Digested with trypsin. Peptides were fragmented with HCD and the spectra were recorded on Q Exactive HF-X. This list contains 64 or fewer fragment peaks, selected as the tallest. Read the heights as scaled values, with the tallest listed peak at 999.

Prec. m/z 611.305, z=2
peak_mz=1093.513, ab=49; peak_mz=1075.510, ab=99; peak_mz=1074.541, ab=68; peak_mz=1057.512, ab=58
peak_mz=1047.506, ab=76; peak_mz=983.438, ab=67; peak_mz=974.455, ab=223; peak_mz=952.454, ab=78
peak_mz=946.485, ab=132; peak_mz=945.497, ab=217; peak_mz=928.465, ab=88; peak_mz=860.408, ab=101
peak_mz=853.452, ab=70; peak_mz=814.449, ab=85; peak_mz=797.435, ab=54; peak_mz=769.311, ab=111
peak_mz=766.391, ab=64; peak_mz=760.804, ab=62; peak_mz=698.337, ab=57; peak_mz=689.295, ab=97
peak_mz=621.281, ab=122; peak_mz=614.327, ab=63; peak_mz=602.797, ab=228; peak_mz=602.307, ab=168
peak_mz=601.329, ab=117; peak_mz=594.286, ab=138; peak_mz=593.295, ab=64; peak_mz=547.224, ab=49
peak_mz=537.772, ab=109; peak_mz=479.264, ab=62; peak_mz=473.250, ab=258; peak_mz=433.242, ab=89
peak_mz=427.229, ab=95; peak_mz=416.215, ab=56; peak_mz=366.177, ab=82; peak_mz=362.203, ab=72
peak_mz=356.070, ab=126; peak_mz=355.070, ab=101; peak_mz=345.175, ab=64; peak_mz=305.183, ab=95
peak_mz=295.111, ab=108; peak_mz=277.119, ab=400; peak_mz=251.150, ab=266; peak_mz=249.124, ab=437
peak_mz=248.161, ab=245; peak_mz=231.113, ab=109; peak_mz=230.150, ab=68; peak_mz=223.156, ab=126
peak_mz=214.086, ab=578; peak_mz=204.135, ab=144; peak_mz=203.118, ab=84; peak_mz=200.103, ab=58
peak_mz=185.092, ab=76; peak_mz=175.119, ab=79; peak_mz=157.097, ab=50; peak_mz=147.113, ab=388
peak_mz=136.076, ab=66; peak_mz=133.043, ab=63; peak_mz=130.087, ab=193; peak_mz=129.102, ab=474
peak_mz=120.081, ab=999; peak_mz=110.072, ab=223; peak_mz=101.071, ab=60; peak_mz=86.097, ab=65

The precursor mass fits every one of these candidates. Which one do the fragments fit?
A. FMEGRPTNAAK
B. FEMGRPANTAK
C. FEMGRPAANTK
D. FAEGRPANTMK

Choose C, FEMGRPAANTK.

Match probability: 0.99
Explained peaks:
147.113: y1
248.161: y2
362.203: y3
433.242: y4
601.329: y6
814.449: y8
945.497: y9
473.250: y9 2+
1074.541: y10
537.772: y10 2+
277.119: b2
621.281: b5
860.408: b8
974.455: b9
1075.510: b10
129.102: y1-H2O
130.087: y1-NH3
230.150: y2-H2O
345.175: y3-NH3
416.215: y4-NH3
797.435: y8-NH3
928.465: y9-NH3
1057.512: y10-NH3
249.124: a2
1047.506: a10
602.307: precursor-H2O 2+
602.797: precursor-NH3 2+
120.081: Imm-F